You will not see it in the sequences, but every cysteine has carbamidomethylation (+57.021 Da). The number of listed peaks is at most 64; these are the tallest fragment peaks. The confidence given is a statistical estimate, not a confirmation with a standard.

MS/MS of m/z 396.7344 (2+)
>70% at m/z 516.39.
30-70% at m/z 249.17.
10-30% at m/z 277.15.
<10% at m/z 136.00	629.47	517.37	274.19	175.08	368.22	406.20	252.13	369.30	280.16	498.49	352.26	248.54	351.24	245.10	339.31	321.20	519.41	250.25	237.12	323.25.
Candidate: LYANALK
Estimated confidence: 45%
Alternative assignments: none in contention
Neutral mass: 791.454 Da
Annotation: 516.39 y5; 277.15 b2; 629.47 b6-NH3; 249.17 a2; 136.00 imm Y; 517.37 y5 isotope

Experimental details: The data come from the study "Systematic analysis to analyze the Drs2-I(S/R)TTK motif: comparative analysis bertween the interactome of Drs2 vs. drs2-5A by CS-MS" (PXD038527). Derived from Saccharomyces cerevisiae. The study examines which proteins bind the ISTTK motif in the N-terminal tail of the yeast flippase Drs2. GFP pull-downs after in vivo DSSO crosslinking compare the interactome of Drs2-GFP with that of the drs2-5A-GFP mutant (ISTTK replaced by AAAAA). Enzyme used for proteolysis: trypsin. Acquisition: CID on LTQ Orbitrap Velos. MS2 resolution: low (0.5 m/z tolerance).